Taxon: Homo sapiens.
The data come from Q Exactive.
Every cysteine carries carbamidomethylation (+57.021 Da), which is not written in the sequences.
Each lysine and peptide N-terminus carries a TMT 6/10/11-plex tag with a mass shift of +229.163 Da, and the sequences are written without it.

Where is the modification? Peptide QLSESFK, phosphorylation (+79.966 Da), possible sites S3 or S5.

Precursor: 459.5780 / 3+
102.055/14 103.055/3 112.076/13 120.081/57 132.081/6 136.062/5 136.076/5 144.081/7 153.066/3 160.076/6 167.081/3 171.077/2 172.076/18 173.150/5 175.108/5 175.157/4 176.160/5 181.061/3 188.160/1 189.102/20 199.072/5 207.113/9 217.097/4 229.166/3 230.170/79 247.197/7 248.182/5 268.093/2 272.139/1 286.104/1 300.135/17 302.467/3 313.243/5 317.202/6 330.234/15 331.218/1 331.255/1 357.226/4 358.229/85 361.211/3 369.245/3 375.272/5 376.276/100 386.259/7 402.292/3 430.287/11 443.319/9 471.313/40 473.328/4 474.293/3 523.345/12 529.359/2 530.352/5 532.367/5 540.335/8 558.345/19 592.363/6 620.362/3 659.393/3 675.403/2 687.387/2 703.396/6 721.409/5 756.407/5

S5 fits b3 at 558.345 and b4 at 687.387; the alternative, S3, fails to. S5 is the site: QLSES(ph)FK.

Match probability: 99%
Fragment matches:
| m/z | ion |
|---|---|
| 376.276 | y1 |
| 358.229 | b1 |
| 230.170 | cleaved tag |
| 120.081 | Imm-F |
| 471.313 | b2 |
| 558.345 | b3 |
| 330.234 | a1 |
| 102.055 | Imm-E |
| 523.345 | y2 |
| 443.319 | a2 |
| 540.335 | b3-H2O |
| 592.363 | y3-H3PO4 |
| 530.352 | a3 |
| 756.407 | b5-H3PO4 |
| 721.409 | y4-H3PO4 |
| 659.393 | a4 |
| 361.211 | y4-H3PO4(2+) |
| 687.387 | b4 |